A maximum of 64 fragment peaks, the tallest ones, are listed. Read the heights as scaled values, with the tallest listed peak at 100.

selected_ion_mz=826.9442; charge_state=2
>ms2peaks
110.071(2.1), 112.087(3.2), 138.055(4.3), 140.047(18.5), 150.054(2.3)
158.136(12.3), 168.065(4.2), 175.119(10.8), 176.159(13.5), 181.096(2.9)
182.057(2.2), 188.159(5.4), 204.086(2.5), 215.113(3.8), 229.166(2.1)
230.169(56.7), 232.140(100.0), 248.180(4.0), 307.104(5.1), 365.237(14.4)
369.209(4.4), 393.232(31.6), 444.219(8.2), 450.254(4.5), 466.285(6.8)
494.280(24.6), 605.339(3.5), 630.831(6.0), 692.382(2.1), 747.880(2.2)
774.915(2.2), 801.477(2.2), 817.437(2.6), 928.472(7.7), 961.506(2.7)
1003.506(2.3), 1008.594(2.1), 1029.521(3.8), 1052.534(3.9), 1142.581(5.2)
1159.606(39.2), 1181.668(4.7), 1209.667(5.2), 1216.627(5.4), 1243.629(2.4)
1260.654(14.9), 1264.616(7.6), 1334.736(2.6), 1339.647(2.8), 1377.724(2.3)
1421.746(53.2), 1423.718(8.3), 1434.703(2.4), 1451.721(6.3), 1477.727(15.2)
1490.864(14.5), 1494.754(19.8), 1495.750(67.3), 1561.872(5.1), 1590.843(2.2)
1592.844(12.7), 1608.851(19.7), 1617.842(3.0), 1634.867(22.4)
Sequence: (+229.16)-YTPTC(+57.02)K(+229.16)PDGR
Chance of being right: 99%
Calculated monoisotopic mass: 1651.8758 Da
Precursor error: -1.2 ppm
Bond coverage: 7 of 9
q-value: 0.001
Neutral mass: 1651.874 Da
Order not shown by the fragments: P3-T4, P7-D8
Matched peaks: imm(R-NH3) 112.087; y1 175.119; y2-NH3 215.113; intact tag 230.169; y2 232.140; a1 365.237; b1 393.232; y4 444.219; a2 466.285; b2 494.280; b6 2+ 605.339; y9 2+ 630.831; b4 692.382; y5 801.477; internal PTC(+57.02)K(+229.16)PD 928.472; y6 961.506; y8-NH3 1142.581; y8 1159.606; a6 1181.668; b6 1209.667; y9-NH3 1243.629; y9 1260.654; b8 1421.746

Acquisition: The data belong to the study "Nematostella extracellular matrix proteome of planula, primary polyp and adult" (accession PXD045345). Derived from Nematostella vectensis. Recorded for this sample: material: decellularized mesoglea (extracellular matrix). The peptides come from proteins digested with trypsin. Instrument | Q Exactive.